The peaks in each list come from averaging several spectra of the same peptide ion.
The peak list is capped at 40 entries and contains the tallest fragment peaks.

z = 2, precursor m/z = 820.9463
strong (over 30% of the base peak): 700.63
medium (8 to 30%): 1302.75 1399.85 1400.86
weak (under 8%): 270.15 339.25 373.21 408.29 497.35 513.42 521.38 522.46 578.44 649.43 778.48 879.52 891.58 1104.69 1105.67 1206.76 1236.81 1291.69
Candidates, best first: {"AVAPPTAAALEQLSSSK": 0.99}
PTMs: none
Elemental formula: C71H121N19O25
Calculated mass: 1639.8781 Da
Matched intensity: 89%
Bonds covered: 7 of 16
Residues whose order the peaks leave open: A1-A3, P5-T6, L13-K17
Peaks accounted for: 339.25 is b4, 521.38 is y5, 649.43 is y6, 700.63 is y14^2, 778.48 is y7, 891.58 is y8, 1104.69 is y11, 1105.67 is y11 isotope, 1302.75 is y13, 1399.85 is y14, 1400.86 is y14 isotope

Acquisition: Origin (species): Zea mays. The fragmentation method was HCD. Fragment m/z values are accurate only to about 0.5.